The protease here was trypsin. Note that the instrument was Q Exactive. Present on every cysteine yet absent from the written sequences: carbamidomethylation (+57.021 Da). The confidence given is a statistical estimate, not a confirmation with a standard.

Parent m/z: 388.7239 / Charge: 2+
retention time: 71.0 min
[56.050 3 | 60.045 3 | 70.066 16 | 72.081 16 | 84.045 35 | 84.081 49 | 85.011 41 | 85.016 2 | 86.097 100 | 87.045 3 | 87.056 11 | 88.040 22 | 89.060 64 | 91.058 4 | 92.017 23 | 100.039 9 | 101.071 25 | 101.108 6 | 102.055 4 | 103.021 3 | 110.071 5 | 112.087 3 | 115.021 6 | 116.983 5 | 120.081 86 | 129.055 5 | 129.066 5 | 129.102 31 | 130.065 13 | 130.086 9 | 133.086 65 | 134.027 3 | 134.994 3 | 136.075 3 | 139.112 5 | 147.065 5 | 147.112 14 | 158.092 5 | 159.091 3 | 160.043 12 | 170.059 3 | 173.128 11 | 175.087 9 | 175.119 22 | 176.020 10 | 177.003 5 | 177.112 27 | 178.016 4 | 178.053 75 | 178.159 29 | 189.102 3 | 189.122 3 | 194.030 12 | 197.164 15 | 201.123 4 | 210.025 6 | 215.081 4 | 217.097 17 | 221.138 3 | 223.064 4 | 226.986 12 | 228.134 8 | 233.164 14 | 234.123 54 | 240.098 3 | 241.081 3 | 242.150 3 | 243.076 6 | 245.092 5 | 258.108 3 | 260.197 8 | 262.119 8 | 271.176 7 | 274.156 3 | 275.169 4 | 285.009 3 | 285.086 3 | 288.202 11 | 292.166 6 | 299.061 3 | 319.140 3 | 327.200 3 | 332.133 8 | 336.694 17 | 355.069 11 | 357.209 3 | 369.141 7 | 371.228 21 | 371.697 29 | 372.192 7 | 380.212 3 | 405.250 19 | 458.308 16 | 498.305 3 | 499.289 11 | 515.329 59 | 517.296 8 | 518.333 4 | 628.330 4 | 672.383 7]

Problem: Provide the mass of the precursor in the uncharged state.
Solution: By the relation M = (m/z − 1.00728) × 2, M is 775.433 Da.

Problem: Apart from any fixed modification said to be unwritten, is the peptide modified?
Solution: No, none.

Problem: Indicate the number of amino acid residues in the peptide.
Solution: It has 7 residues.

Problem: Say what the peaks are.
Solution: 175.12 is y1+ +R, 288.20 is y2+ +L, 458.31 is y4+ +AV, 515.33 is y5+ +G, 262.12 is b2+ +NF, 319.14 is b3+ +G, 158.09 is y1-NH3+, 271.18 is y2-NH3+, 498.31 is y5-NH3+, 245.09 is b2-NH3+, 87.06 is a1+, 234.12 is a2+, 380.21 is precursor-NH3++, 228.13 is GAV internal, 72.08 is immonium V, 86.10 is immonium L/I, 112.09 is immonium R-NH3, 120.08 is immonium F

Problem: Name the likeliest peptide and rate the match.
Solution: NFGAVLR
Confidence: 90%
Lower-ranked matches: none found